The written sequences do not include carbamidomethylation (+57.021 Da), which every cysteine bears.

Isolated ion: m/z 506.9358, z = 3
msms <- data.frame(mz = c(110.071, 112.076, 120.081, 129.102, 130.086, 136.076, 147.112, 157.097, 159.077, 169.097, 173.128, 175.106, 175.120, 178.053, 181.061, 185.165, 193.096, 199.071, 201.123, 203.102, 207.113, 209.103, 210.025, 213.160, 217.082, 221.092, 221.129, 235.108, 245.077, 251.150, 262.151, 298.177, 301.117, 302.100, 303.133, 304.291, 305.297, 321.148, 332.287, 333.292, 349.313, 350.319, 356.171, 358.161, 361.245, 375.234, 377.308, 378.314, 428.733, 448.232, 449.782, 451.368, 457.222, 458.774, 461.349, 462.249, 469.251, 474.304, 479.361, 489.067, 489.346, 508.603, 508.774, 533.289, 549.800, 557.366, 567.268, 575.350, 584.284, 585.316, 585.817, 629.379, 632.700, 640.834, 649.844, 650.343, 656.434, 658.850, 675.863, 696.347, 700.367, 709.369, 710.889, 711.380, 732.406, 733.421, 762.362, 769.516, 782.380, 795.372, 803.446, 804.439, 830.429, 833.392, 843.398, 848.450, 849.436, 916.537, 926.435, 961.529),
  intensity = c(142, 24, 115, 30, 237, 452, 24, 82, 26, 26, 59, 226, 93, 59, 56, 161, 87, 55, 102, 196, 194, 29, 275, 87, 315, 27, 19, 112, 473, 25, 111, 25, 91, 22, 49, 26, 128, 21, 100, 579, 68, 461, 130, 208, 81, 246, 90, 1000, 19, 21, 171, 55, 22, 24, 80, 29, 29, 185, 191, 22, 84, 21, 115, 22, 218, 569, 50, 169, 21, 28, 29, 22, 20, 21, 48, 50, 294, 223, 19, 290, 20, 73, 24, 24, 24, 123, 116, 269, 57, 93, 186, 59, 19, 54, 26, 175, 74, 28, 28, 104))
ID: TTFAHLDGTTVLSR
ID confidence: 99%
Lower-ranked matches: none in contention
PTMs: none | Molecular formula: C66H107N19O22 | Calculated monoisotopic mass: 1517.7838 Da | Mass error: +1.2 ppm | Share of listed intensity explained: 23% | Bond coverage: 13 of 13 | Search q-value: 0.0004 | Protein: ATP synthase subunit beta (atpD, P26527) | Residues: 331-344 | Species: Synechocystis sp. | Observed mass: 1517.786 Da | Residues the ladder does not order: none
Fragment matches: [(375.23, "y3"), (175.11, "a2"), (658.85, "y12²⁺"), (549.80, "y10²⁺"), (203.10, "b2"), (474.30, "y4"), (848.45, "y8"), (575.35, "y5"), (110.07, "immonium H"), (356.17, "int FAH"), (733.42, "y7"), (120.08, "immonium F"), (262.15, "y2"), (961.53, "y9"), (175.12, "y1"), (709.37, "y13²⁺"), (650.34, "y12-NH3²⁺"), (649.84, "y12-H2O²⁺"), (585.82, "y11²⁺ M+1"), (926.44, "b9-H2O"), (585.32, "y11²⁺"), (843.40, "b8"), (457.22, "int TFAH"), (700.37, "y13-H2O²⁺"), (830.43, "y8-H2O")]

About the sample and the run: The biological source of the sample is Synechocystis sp. PCC 6803 substr. GT-S. Sample details: treatment: BS3 chemical cross-linking. The digesting enzyme was trypsin. Measured on Q Exactive HF.